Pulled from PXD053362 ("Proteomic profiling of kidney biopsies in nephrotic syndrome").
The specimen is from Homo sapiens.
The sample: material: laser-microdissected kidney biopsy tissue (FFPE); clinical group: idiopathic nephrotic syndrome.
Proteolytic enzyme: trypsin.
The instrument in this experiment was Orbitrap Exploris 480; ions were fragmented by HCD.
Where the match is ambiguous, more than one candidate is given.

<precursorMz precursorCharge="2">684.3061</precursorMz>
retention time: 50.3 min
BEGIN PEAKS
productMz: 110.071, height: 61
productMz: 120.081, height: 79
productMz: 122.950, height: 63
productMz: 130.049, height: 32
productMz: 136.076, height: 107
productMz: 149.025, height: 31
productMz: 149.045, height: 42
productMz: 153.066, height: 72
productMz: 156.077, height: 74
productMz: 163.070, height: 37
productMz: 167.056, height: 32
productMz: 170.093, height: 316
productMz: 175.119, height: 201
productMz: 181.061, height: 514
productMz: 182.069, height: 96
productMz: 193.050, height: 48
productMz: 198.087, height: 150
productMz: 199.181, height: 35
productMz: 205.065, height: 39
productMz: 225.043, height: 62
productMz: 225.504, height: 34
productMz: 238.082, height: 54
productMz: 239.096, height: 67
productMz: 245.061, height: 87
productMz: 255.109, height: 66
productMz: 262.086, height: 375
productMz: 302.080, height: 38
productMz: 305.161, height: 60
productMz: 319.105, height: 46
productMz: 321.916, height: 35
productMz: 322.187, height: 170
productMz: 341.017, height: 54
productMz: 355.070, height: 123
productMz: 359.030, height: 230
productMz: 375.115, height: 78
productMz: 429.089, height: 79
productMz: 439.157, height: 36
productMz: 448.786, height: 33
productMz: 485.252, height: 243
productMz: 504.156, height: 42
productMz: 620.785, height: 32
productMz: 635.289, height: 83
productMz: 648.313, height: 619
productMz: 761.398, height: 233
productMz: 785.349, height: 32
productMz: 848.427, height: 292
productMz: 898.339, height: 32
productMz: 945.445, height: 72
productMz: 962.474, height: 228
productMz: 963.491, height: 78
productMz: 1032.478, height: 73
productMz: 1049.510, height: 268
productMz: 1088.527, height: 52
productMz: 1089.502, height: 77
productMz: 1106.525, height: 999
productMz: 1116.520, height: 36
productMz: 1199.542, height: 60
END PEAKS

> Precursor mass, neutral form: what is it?
1366.598 Da; that is (m/z − 1.00728) times 2.

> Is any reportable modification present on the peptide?
Yes. The peptide carries the following: oxidation on M2.

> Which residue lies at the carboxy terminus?
Arginine (R)

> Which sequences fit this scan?
NM(ox)GSNSIYYFR
Assignment confidence: 99%
Also possible: n/a

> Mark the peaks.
{"y1": 175.119, "y2": 322.187, "y3": 485.252, "y4": 648.313, "y5": 761.398, "y6": 848.427, "y7": 962.474, "y8": 1049.510, "y9": 1106.525, "b2": 262.086, "b3": 319.105, "y2-NH3": 305.161, "y7-NH3": 945.445, "y8-NH3": 1032.478, "y9-NH3": 1089.502, "b2-CH4SO": 198.087, "b2-NH3": 245.061, "b3-CH4SO": 255.109, "b3-NH3": 302.080, "M(ox)G internal": 205.065, "F immonium": 120.081, "Y immonium": 136.076}

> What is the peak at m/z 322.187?
What appears at m/z 322.187 is y2, namely the last 2 residues (FR), charge 1+.

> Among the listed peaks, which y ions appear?
y1, y2, y3, y4, y5, y6, y7, y8 and y9.

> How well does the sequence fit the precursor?
Error in ppm: 0.0 (calculated m/z 684.3061).